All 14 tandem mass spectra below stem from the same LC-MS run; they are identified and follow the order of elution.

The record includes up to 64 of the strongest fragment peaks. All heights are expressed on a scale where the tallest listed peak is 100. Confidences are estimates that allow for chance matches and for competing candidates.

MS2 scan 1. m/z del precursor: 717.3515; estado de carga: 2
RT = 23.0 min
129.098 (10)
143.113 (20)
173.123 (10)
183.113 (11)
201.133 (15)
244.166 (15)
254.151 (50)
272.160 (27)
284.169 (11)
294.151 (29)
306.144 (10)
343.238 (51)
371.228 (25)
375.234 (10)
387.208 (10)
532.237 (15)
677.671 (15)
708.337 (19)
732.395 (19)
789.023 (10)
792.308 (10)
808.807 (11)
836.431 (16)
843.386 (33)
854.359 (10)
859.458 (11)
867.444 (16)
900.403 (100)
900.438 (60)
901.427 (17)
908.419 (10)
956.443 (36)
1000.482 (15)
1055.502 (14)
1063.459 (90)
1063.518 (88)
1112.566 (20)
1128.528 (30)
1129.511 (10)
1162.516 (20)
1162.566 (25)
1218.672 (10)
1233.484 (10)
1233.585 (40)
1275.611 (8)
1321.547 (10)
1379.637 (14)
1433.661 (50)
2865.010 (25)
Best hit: LSAVYGGTYM(+15.99)LDK
Conf.: high
Alternatives: nothing close
PTMs: oxidation on M10; Theoretical neutral mass: 1432.6908 Da; Species: Opisthorchis viverrini; Measured neutral mass: 1432.688 Da
Interpreted peaks: {"843.39": "y7", "900.40": "y8", "1063.46": "y9", "532.24": "y9^2", "1162.57": "y10", "1233.59": "y11", "272.16": "b3", "371.23": "b4", "183.11": "b2-H2O", "254.15": "b3-H2O", "244.17": "a3", "708.34": "prec-H2O^2"}

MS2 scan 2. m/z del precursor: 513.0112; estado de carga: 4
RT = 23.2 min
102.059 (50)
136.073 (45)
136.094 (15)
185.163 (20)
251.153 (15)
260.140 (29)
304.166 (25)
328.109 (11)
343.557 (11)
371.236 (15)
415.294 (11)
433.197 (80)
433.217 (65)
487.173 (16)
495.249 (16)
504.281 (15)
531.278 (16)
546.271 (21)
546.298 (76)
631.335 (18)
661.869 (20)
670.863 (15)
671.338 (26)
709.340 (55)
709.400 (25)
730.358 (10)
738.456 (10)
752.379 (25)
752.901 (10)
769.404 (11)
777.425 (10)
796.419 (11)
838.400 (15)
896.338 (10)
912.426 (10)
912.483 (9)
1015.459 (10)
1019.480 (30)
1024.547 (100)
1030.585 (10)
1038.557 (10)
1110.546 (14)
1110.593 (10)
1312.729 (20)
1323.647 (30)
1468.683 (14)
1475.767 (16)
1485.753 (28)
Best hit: VILHFKEDQTEYLEER
Conf.: high
Alternatives: nothing close
PTMs: none; Theoretical neutral mass: 2048.0215 Da; Species: Opisthorchis viverrini; Measured neutral mass: 2048.016 Da
Interpreted peaks: {"304.17": "y2", "433.20": "y3", "546.30": "y4", "709.34": "y5", "838.40": "y6", "738.46": "b6", "1110.59": "b9", "752.38": "b12^2", "1323.65": "b11-NH3", "1485.75": "b12-H2O", "185.16": "a2", "136.07": "Y immonium"}

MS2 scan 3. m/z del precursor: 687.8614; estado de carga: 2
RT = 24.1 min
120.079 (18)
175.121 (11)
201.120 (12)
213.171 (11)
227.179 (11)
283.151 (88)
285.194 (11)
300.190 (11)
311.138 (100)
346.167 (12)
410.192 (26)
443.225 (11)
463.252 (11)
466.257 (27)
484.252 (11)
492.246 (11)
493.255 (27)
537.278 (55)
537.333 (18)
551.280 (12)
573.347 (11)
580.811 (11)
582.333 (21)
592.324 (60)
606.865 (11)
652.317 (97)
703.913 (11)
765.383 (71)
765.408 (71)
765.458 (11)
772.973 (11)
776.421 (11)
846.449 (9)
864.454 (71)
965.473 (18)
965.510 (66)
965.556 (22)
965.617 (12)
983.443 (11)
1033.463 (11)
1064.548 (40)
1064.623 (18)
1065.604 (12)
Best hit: YFVTVIDAPGHR
Conf.: very high
Alternatives: nothing close
PTMs: none; Theoretical neutral mass: 1373.7092 Da; Measured neutral mass: 1373.708 Da
Interpreted peaks: {"175.12": "y1", "466.26": "y4", "652.32": "y6", "765.41": "y7", "864.45": "y8", "965.51": "y9", "311.14": "b2", "846.45": "y8-H2O", "592.32": "b5-H2O", "300.19": "int(VTV)", "120.08": "F immonium"}

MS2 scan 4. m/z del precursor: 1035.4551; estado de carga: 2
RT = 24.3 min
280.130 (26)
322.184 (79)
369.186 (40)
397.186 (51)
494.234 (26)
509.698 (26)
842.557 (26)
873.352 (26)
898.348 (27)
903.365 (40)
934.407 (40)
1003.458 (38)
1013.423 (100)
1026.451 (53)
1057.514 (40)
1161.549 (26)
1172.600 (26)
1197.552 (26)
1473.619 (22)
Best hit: TTGHSLM(+15.99)EAIDSETSGDFR
Conf.: high
Alternatives: nothing close
PTMs: oxidation on M7; Theoretical neutral mass: 2068.9008 Da; Species: Opisthorchis viverrini; Measured neutral mass: 2068.896 Da
Interpreted peaks: {"322.18": "y2", "494.23": "y4", "1013.42": "y9", "1197.55": "y11", "1473.62": "y13", "934.41": "y17^2", "397.19": "b4", "1057.51": "b10", "369.19": "a4", "1003.46": "prec-CH4SO^2", "1026.45": "prec-H2O^2"}

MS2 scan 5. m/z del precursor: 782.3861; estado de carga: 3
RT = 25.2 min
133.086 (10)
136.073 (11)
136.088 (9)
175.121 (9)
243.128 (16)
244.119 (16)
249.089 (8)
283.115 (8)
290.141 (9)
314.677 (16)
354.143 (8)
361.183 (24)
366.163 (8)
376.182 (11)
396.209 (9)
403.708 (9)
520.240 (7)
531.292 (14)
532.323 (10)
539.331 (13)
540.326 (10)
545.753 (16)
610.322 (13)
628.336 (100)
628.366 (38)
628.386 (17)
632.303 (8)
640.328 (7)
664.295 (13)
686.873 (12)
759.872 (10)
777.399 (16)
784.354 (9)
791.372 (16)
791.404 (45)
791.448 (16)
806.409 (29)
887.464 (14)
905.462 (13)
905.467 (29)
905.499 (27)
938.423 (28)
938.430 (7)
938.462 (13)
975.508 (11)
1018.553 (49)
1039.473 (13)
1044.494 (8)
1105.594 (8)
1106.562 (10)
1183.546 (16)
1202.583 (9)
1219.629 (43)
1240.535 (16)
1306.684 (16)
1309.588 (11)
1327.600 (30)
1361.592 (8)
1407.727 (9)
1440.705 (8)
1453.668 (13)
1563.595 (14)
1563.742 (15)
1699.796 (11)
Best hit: KDLYANTVLSGGSTM(+15.99)YPGIADR
Conf.: very high
Alternatives: nothing close
PTMs: oxidation on M15; Theoretical neutral mass: 2344.1369 Da; Measured neutral mass: 2344.136 Da
Interpreted peaks: {"175.12": "y1", "290.14": "y2", "361.18": "y3", "531.29": "y5", "628.34": "y6", "314.68": "y6^2", "791.40": "y7", "396.21": "y7^2", "938.43": "y8", "1039.47": "y9", "520.24": "y9^2", "1183.55": "y11", "1327.60": "y13", "664.30": "y13^2", "1440.71": "y14", "806.41": "b7", "403.71": "b7^2", "905.47": "b8", "1018.55": "b9", "1105.59": "b10", "1219.63": "b12", "610.32": "b12^2", "1306.68": "b13", "1407.73": "b14", "1309.59": "y13-H2O", "632.30": "y13-CH4SO^2", "887.46": "b8-H2O", "1202.58": "b12-NH3", "1699.80": "b16-H2O", "249.09": "int(TM(+15.99))"}

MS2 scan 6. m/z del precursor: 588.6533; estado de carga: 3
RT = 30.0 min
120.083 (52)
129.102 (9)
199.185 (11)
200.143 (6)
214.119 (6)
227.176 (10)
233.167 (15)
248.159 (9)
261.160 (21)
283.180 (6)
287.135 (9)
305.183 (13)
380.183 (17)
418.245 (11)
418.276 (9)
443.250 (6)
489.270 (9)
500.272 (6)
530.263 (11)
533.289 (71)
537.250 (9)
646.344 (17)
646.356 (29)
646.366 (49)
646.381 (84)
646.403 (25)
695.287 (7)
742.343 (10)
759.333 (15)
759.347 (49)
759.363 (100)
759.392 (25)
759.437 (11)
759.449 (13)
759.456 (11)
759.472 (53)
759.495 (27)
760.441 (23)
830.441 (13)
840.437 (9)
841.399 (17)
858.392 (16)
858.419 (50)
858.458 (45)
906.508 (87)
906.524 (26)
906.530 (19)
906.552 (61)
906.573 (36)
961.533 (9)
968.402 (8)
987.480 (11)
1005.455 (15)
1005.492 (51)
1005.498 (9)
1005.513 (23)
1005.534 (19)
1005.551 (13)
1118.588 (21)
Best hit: KSLNSNDVFILDLGTK
Conf.: high
Alternatives: nothing close
PTMs: none; Theoretical neutral mass: 1762.9465 Da; Measured neutral mass: 1762.938 Da
Interpreted peaks: {"248.16": "y2", "305.18": "y3", "533.29": "y5", "646.38": "y6", "759.46": "y7", "906.53": "y8", "759.36": "b7", "380.18": "b7^2", "858.42": "b8", "1005.50": "b9", "1118.59": "b10", "129.10": "y1-H2O", "742.34": "b7-NH3", "840.44": "b8-H2O", "841.40": "b8-NH3", "987.48": "b9-H2O", "830.44": "a8", "489.27": "int(FILD)", "120.08": "F immonium"}

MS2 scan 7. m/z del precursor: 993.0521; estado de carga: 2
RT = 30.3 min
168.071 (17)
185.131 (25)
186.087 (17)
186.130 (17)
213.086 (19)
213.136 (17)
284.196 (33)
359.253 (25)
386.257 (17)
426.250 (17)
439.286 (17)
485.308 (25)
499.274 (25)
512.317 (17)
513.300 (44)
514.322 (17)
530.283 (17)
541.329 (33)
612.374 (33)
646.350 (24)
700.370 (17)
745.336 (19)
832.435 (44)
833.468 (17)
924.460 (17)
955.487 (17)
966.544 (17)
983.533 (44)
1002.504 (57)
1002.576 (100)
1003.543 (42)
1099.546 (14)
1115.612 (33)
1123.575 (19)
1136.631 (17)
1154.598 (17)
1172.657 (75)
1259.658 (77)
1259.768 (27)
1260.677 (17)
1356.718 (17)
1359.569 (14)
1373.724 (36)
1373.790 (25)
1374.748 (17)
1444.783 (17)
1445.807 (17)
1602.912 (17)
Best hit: LAVVTGANSGIGLSVTGELAR
Conf.: high
Alternatives: nothing close
PTMs: none; Theoretical neutral mass: 1984.0953 Da; Measured neutral mass: 1984.090 Da
Interpreted peaks: {"646.35": "y6", "1002.58": "y10", "1172.66": "y12", "1373.72": "y14", "1444.78": "y15", "185.13": "b2", "284.20": "b3", "541.33": "b6", "612.37": "b7", "983.53": "b11", "1356.72": "y14-NH3", "966.54": "b11-NH3", "1136.63": "b13-NH3"}

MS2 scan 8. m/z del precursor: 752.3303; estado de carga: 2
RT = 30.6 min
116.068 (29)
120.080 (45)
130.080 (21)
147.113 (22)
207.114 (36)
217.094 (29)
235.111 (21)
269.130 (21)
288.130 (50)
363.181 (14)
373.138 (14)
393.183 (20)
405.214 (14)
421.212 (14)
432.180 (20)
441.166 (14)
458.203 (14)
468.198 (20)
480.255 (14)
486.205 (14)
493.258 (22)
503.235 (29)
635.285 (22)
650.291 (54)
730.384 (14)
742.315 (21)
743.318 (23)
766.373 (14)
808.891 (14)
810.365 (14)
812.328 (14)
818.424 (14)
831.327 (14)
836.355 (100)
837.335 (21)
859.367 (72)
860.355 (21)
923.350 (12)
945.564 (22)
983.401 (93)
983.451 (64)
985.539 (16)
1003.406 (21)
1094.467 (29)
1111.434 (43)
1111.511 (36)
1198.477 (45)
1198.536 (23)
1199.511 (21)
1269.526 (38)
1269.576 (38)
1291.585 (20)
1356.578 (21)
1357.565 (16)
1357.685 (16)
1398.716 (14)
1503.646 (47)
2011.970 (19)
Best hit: FSASQFWDDC(+57.02)IK
Conf.: very high
Alternatives: nothing close
PTMs: carbamidomethylation on C10; Theoretical neutral mass: 1502.6500 Da; Measured neutral mass: 1502.646 Da
Interpreted peaks: {"147.11": "y1", "650.29": "y5", "836.36": "y6", "983.45": "y7", "1111.51": "y8", "1198.54": "y9", "1269.58": "y10", "635.29": "y10^2", "1356.58": "y11", "235.11": "b2", "393.18": "b4", "1357.57": "b11", "1094.47": "y8-NH3", "217.09": "b2-H2O", "288.13": "b3-H2O", "503.24": "b5-H2O", "207.11": "a2", "743.32": "prec-H2O^2", "120.08": "F immonium"}

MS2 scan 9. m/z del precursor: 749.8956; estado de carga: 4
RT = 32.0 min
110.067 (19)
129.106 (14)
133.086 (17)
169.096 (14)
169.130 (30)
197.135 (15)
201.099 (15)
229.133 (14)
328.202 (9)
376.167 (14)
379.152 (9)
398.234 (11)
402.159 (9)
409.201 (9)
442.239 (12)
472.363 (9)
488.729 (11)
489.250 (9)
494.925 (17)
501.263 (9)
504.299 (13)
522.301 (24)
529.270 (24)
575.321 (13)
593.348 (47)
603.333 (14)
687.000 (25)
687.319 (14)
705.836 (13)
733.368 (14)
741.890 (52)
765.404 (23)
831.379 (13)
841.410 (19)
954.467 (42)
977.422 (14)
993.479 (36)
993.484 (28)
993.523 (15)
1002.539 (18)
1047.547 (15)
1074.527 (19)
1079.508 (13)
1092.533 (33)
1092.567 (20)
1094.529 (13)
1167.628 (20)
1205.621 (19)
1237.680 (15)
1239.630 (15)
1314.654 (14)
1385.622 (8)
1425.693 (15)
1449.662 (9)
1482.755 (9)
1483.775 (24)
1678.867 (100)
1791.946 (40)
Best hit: HIASLAGNNDVILPVPAFNVINGGSHAGNK
Conf.: high
Alternatives: nothing close
PTMs: none; Theoretical neutral mass: 2995.5628 Da; Measured neutral mass: 2995.553 Da
Interpreted peaks: {"954.47": "y10", "1314.65": "y13", "1482.76": "y15", "741.89": "y15^2", "494.93": "y15^3", "1678.87": "y17", "1791.95": "y18", "1002.54": "y20^2", "522.30": "b5", "593.35": "b6", "993.48": "b10", "1092.53": "b11", "1205.62": "b12", "733.37": "y15-NH3^2", "504.30": "b5-H2O", "575.32": "b6-H2O", "488.73": "b10-NH3^2", "1074.53": "b11-H2O", "169.10": "int(PA)"}

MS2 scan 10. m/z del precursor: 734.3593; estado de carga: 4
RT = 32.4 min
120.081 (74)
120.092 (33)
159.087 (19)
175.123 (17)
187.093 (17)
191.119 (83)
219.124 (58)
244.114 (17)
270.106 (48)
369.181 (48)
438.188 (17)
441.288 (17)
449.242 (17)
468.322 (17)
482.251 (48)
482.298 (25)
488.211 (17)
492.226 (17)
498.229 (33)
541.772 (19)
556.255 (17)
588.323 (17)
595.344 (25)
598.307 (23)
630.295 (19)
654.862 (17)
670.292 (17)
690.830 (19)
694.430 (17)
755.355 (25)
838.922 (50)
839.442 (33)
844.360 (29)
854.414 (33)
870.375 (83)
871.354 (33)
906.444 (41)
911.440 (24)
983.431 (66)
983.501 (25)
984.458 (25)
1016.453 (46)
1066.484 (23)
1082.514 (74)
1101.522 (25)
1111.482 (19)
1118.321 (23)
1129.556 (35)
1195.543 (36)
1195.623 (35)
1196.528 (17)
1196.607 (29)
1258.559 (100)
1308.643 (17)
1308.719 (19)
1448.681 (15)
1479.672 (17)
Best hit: FAGEGDREPGLEPGDVIIVIDEQAHDR
Conf.: high
Alternatives: nothing close
PTMs: none; Theoretical neutral mass: 2933.4155 Da; Species: Opisthorchis viverrini; Measured neutral mass: 2933.408 Da
Interpreted peaks: {"175.12": "y1", "755.36": "y6", "870.38": "y7", "492.23": "y8^2", "1082.51": "y9", "541.77": "y9^2", "1195.62": "y10", "598.31": "y10^2", "1308.72": "y11", "654.86": "y11^2", "838.92": "y15^2", "1016.45": "b10", "1129.56": "b11", "1258.56": "b12", "844.36": "b8-H2O", "556.26": "b11-H2O^2", "191.12": "a2", "369.18": "int(PGDV)", "595.34": "int(PGDVII)", "120.08": "F immonium"}

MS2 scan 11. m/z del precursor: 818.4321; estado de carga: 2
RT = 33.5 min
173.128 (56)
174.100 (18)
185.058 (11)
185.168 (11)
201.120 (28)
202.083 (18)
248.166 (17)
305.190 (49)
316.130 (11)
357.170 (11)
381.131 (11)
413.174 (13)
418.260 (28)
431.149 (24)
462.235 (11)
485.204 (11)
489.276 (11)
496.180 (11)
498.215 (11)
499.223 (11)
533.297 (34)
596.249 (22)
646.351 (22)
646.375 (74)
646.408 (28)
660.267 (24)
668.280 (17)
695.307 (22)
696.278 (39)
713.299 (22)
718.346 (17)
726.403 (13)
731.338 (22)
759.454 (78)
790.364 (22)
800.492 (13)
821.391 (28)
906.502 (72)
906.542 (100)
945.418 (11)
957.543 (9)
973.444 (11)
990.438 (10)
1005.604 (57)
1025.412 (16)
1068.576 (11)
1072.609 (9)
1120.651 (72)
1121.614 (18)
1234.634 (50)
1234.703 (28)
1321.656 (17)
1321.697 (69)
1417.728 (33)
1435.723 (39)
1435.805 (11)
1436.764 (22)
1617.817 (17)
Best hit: SLNSNDVFILDLGTK
Conf.: very high
Alternatives: nothing close
PTMs: none; Theoretical neutral mass: 1634.8516 Da; Measured neutral mass: 1634.850 Da
Interpreted peaks: {"418.26": "y4", "533.30": "y5", "646.38": "y6", "759.45": "y7", "906.54": "y8", "1005.60": "y9", "1321.70": "y12", "1435.72": "y13", "201.12": "b2", "1417.73": "y13-H2O", "499.22": "b5-NH3", "713.30": "b7-NH3", "973.44": "b9-NH3", "173.13": "a2", "202.08": "int(NS)", "431.15": "int(NSND)"}

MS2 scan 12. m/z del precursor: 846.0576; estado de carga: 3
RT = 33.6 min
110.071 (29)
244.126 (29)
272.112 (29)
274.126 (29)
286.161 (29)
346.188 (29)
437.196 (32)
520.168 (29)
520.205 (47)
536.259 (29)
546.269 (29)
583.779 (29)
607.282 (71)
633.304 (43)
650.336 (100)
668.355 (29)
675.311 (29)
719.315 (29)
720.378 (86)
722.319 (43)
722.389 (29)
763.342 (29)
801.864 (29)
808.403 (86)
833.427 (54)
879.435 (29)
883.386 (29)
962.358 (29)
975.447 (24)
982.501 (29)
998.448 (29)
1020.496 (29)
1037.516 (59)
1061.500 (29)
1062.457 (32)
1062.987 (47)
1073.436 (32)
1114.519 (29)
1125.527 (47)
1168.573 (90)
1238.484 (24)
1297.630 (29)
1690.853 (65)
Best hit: LC(+57.02)YVALDFEQEMGTASASSSLEK
Conf.: high
Alternatives: nothing close
PTMs: carbamidomethylation on C2; Theoretical neutral mass: 2535.1509 Da; Measured neutral mass: 2535.151 Da
Interpreted peaks: {"650.34": "y6", "808.40": "y8", "879.44": "y9", "1037.52": "y11", "1168.57": "y12", "274.13": "b2", "536.26": "b4", "607.28": "b5", "720.38": "b6", "546.27": "y5-NH3", "633.30": "y6-NH3", "1020.50": "y11-NH3", "520.21": "int(DFEQ)"}

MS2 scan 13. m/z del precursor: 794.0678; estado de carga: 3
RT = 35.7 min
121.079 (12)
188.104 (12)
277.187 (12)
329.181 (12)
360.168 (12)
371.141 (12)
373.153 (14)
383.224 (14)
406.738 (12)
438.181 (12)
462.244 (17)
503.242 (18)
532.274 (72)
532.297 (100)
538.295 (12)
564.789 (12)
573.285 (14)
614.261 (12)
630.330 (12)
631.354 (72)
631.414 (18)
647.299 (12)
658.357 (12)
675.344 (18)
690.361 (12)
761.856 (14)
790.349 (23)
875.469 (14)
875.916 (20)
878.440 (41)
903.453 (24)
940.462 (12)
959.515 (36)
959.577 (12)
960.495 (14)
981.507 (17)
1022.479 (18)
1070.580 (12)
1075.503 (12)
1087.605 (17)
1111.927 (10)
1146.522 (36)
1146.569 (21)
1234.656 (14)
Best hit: FGGSLNVDLNEFQTNLVPYPR
Conf.: high
Alternatives: nothing close
PTMs: none; Theoretical neutral mass: 2379.1859 Da; Measured neutral mass: 2379.182 Da
Interpreted peaks: {"532.30": "y4", "631.35": "y5", "959.52": "y8", "1087.61": "y9", "1234.66": "y10", "462.24": "b5", "675.34": "b7", "903.45": "b9", "1146.52": "b11", "1070.58": "y9-NH3", "329.18": "int(TNL)"}

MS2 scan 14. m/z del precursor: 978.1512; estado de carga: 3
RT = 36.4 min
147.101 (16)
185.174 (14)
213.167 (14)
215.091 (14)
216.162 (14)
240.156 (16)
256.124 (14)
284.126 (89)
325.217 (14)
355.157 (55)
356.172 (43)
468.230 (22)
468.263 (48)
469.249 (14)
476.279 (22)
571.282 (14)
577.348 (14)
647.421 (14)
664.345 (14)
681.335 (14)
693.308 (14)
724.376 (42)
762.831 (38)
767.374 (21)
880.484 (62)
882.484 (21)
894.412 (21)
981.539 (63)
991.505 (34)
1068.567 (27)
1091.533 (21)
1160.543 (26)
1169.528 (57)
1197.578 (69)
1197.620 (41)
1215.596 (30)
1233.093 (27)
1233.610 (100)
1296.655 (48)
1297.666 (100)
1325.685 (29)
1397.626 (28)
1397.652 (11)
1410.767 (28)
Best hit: DPAAIPWGSHQAEYIVESTGVFTTIDK
Conf.: high
Alternatives: nothing close
PTMs: none; Theoretical neutral mass: 2931.4291 Da; Species: Opisthorchis viverrini; Measured neutral mass: 2931.432 Da
Interpreted peaks: {"476.28": "y4", "724.38": "y6", "880.48": "y8", "981.54": "y9", "1068.57": "y10", "1197.62": "y11", "1296.66": "y12", "1091.53": "y20^2", "1233.09": "y22^2", "284.13": "b3", "355.16": "b4", "1160.54": "b11", "256.12": "a3", "468.26": "int(AIPW)", "693.31": "int(PWGSHQ)"}

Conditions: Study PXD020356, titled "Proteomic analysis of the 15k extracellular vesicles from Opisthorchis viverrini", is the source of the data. Organism of origin: Opisthorchis viverrini. The study characterises the proteome of the larger extracellular vesicles (microvesicles pelleting at 15,000 g) released by the liver fluke Opisthorchis viverrini. Vesicles were split into surface-exposed peptides, luminal cargo and membrane-associated proteins, and each fraction was analysed by LC-MS/MS. Sample conditions: material: extracellular vesicles pelleting at 15,000 g (microvesicles); extract: EV cargo (luminal) proteins. Protease: trypsin. Instrument | TripleTOF 6600.